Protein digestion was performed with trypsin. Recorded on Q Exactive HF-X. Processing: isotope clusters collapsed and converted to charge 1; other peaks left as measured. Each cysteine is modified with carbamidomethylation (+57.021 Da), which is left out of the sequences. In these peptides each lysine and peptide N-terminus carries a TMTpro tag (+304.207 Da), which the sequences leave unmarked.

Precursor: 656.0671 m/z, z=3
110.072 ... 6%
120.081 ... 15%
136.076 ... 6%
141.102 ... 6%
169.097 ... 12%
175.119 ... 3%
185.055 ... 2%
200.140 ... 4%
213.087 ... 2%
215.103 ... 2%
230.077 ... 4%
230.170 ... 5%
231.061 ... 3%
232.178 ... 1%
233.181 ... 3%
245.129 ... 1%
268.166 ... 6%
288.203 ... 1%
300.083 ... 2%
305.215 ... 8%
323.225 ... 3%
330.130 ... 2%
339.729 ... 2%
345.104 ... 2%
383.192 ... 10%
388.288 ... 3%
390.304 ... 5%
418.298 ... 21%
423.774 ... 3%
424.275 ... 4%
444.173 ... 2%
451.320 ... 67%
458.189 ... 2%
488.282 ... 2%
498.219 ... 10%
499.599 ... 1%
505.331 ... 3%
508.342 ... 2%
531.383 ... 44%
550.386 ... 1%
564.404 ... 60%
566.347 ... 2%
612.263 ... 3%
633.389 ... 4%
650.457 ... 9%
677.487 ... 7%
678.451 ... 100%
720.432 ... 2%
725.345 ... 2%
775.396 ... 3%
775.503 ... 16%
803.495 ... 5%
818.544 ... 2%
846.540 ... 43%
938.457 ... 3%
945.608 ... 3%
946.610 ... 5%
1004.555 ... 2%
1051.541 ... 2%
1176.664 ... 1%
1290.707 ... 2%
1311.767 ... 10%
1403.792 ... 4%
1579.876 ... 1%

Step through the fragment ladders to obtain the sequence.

The neutral mass calculated from the precursor m/z 656.0671 and charge 3+ is 1965.179 Da.

y ladder from the C-terminus, baseline water + proton = 19.018:
y1 451.320: +432.302 = K(+304.21)
y2 564.404: +113.084 = L/I
y3 677.487: +113.083 = L/I
MH+ - last y ion: 1288.70 = unidentified residues

b series, read from the N-terminus, beginning at a proton (1.007):
b1 418.298: +417.291 = L/I with the terminal +304.21
b2 531.383: +113.085 = L/I
b3 678.451: +147.068 = F
b4 775.503: +97.052 = P
b5 846.540: +71.037 = A
b6 945.608: +99.068 = V

b 945.608 plus y 677.487 differs from the neutral mass plus two protons by 344.10 = unidentified residues

Partial sequence: LLFPAV[344.10]LLK. L = Leu or Ile.

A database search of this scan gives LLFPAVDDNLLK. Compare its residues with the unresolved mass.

344.10 = DDN (calculated 344.097)
Calculated mass 1965.180 Da; observed 1965.179 Da.

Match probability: 99%
Peak annotations: 678.451 = b3; 451.320 = y1; 564.404 = y2; 531.383 = b2; 846.540 = b5; 418.298 = b1; 775.503 = b4; 120.081 = Imm-F; 169.097 = internal PA; 498.219 = internal PAVDD; 383.192 = internal PAVD; 650.457 = a3; 305.215 = cleaved tag; 677.487 = y3; 268.166 = internal PAV; 141.102 = internal PA-CO; 390.304 = a1; 230.077 = internal DN; 231.061 = internal DD; 945.608 = b6; 612.263 = internal PAVDDN; 345.104 = internal DDN; 215.103 = internal VD; 1004.555 = y6-NH3; 330.130 = internal VDD; 444.173 = internal VDDN; 458.189 = internal DDNL; 818.544 = a5; 245.129 = internal FP